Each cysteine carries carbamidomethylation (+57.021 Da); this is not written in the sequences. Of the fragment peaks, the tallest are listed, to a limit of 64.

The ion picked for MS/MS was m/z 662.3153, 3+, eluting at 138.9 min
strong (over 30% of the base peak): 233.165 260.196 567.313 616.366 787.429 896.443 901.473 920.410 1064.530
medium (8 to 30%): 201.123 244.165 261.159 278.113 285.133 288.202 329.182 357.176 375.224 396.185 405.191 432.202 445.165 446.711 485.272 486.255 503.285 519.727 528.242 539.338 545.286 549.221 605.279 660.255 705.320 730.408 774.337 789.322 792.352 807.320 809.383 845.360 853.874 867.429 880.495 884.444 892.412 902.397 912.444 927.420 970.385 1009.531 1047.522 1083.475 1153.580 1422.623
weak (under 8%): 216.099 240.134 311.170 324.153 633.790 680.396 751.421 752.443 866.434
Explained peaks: y2 +LK = 260.196; y3 +D = 375.224; y4 +Q = 503.285; y5 +L = 616.366; y6 +N = 730.408; y7 +G = 787.429; y8 +N = 901.473; y9 +Y = 1064.530; b2 +LF = 261.159; b4 +FH = 545.286; b5 +C = 705.320; b6 +S = 792.352; b7 +Q = 920.410; b8 +Y = 1083.475; y4-H2O = 485.272; y4-NH3 = 486.255; y8-NH3 = 884.444; y9-NH3 = 1047.522; y12-NH3 = 1422.623; y15-NH3^2+ = 927.420; b6-H2O = 774.337; b7-H2O = 902.397; b14-H2O^2+ = 853.874; a2 = 233.165; a7 = 892.412; internal SQ = 216.099; internal YN = 278.113; internal FH = 285.133; internal LQD = 357.176; internal FFH = 432.202; internal FHC = 445.165
Possible sequences:
1) LFFHCSQYNGNLQDLK at M+1 (very likely)
Protein match: Cold shock domain-containing protein E1 (CSDE1, O75534)
Residues: 49-64
Species: Homo sapiens
Order not shown by the fragments: L1-F2, F3-H4, L15-K16

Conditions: Material from Homo sapiens was analysed. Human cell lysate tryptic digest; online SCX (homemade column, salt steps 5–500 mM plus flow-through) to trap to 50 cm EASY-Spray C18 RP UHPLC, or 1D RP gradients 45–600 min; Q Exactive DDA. Sample conditions: material: cell lysate tryptic digest; method: 1D RP UHPLC-MS/MS, 360 min gradient. The peptides come from proteins digested with trypsin. Ions fragmented via HCD.